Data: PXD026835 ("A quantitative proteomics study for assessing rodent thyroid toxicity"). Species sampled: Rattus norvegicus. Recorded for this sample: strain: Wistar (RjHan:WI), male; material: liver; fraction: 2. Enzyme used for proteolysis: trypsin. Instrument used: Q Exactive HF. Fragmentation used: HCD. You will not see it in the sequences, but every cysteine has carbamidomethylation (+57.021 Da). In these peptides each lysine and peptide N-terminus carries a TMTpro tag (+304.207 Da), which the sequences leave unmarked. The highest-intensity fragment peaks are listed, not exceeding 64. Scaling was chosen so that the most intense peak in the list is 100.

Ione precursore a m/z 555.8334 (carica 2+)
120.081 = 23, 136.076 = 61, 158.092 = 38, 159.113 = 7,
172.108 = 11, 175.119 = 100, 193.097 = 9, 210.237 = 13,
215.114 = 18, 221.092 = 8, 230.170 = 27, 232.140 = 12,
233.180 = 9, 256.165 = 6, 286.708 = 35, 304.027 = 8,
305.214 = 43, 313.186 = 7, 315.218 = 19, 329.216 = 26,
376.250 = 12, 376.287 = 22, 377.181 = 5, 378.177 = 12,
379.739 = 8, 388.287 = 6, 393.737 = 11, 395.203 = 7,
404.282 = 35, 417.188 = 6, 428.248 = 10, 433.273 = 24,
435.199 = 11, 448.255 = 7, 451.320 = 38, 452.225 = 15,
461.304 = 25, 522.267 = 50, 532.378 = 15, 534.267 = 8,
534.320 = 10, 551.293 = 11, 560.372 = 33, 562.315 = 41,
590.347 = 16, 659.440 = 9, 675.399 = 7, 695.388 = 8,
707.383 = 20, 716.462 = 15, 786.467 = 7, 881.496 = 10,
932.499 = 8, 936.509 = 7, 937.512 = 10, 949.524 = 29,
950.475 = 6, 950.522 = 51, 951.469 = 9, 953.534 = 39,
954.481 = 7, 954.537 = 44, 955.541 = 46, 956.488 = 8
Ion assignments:
ion	m/z
y1	175.119
imm. Y	136.076
intact tag	305.214
y1-NH3	158.092
b1	404.282
b3	560.372
b2	461.304
a1	376.287
y7	707.383
y2-NH3	215.114
a3	532.378
b5	716.462
y4	452.225
y2	232.140
y3-NH3	378.177
y4-NH3	435.199
y5	551.293
b4	659.440
y5-NH3	534.267
internal-GVVG	313.186
y3	395.203
internal-GVV	256.165
internal-VGYG	377.181
Best candidate: VGVVGYGR
Conf.: 99%
Molecular formula: C44[13C]7H84N12[15N]2O13 | Theoretical neutral mass: 1109.6518 Da | Error: +0.4 ppm | Cleavages seen: 7 of 7